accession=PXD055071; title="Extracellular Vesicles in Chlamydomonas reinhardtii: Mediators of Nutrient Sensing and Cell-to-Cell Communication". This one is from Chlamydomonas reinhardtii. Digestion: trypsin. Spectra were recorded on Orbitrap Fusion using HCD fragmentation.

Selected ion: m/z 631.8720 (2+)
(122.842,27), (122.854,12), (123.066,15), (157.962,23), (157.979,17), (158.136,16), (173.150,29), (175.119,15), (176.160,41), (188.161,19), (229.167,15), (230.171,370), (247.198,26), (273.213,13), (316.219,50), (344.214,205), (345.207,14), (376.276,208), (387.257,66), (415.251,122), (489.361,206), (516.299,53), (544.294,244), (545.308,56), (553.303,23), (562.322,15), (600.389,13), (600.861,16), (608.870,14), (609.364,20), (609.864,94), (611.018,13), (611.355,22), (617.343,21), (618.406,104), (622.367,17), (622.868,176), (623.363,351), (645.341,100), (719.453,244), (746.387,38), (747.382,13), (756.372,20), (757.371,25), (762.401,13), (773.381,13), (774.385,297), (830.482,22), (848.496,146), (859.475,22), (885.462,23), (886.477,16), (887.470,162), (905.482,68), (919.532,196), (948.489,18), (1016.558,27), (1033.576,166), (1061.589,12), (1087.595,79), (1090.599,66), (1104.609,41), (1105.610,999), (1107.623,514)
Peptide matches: {"[TMT6plex]-NAETELK[TMT6plex]": "99%"}
Mods: a TMT 6/10/11-plex tag on the N-terminus and a TMT 6/10/11-plex tag on K7
Molecular formula: C49[13C]8H97N11[15N]2O18
Calculated mass: 1261.7284 Da
Error: +0.9 ppm
Bonds covered: 6 of 6
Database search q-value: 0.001
Organism: Chlamydomonas reinhardtii
Measured neutral mass: 1261.729 Da
Residues the ladder does not order: none
Fragment ions: 376.28 y1 +K[TMT6plex], 489.36 y2 +L, 618.41 y3 +E, 719.45 y4 +T, 848.50 y5 +E, 919.53 y6 +A, 344.21 b1 +[TMT6plex]-N, 415.25 b2 +A, 544.29 b3 +E, 645.34 b4 +T, 774.39 b5 +E, 887.47 b6 +L, 600.39 y3-18, 830.48 y5-18, 756.37 b5-18, 316.22 a1, 387.26 a2, 516.30 a3, 617.34 a4, 746.39 a5, 859.48 a6, 622.87 prec-18(2+), 623.36 prec-17(2+), 230.17 whole tag